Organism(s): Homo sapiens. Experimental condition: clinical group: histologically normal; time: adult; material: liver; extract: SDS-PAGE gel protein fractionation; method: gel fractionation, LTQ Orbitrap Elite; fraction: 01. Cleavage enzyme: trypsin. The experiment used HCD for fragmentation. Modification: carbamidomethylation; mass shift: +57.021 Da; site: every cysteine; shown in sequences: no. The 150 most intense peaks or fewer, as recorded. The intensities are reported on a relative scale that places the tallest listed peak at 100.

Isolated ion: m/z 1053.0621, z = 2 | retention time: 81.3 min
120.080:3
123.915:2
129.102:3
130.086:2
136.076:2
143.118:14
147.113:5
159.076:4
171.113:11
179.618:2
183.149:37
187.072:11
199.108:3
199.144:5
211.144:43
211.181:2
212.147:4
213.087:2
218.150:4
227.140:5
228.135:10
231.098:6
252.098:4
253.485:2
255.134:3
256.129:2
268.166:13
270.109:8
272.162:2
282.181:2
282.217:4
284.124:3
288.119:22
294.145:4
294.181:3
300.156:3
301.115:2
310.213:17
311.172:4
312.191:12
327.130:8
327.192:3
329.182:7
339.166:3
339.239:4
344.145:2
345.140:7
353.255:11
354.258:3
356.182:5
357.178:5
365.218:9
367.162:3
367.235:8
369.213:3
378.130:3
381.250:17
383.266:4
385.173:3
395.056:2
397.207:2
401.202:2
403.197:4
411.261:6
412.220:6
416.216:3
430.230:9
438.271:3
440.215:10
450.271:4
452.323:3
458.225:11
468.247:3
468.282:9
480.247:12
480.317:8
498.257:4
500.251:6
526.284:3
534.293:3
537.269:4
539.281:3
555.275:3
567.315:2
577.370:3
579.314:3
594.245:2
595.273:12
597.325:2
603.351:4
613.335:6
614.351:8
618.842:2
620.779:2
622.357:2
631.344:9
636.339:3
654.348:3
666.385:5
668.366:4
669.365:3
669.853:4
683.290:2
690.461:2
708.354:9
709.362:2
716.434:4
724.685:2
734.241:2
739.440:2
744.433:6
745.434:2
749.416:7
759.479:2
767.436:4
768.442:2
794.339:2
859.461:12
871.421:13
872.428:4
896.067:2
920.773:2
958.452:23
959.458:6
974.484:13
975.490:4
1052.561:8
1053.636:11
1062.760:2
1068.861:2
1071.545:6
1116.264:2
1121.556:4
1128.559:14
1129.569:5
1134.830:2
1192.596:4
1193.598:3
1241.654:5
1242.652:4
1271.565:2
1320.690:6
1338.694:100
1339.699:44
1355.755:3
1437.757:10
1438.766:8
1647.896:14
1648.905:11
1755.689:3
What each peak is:
1338.694	y12
1339.699	y12 M+1
211.144	int(PI)
183.149	int(PI-28)
958.452	y8
288.119	int(GET)
310.213	int(PIV)
381.250	int(PLGL)
1128.559	y10
143.118	a2
1647.896	y15
268.166	int(PLG)
871.421	y7
312.191	int(TPI)
480.247	y4
595.273	y5
458.225	b5
171.113	b2
187.072	int(GE)
1648.905	y15 M+1
228.135	b3
1437.757	y13
440.215	b5-18
708.354	y6
365.218	y3
468.282	int(PLGLS)
430.230	a5
631.344	int(PLGLSY)
367.235	int(VPLG)
270.109	int(GET-18)
1438.766	y13 M+1
749.416	b8-18
329.182	a4
231.098	int(ET)
1320.690	y12-18
411.261	int(TPIV)
959.458	y8 M+1
1071.545	y9
1241.654	y11
1129.569	y10 M+1
357.178	b4
147.113	y1
1242.652	y11 M+1
159.076	int(GE-28)
872.428	y7 M+1
767.436	b8
537.269	b6-18
669.853	y12^2
218.150	y2
668.366	b7
212.147	int(PI) M+1
129.102	y1-18
300.156	int(IGE)
378.130	int(DDF)
385.173	int(GETP)
294.181	int(TPI-18)
669.365	b7 M+1
555.275	b6
199.108	int(TP)
120.080	imm(F)
577.370	int(PIVPLG)
339.166	b4-18
130.086	y1-17
709.362	y6 M+1
213.087	int(ET-18)
768.442	b8 M+1
344.145	int(IDD)
739.440	a8
401.202	int(IGET)
136.076	imm(Y)
Top candidate: GIGETPIVPLGLSYIDDFAK
Reliability: fair, 80%
Other possibilities: GIGETPIVPLGISYIDDFAK (speculative, 15%)
The sequence fits with Ile and with Leu.
Precursor neutral mass: 2104.110 Da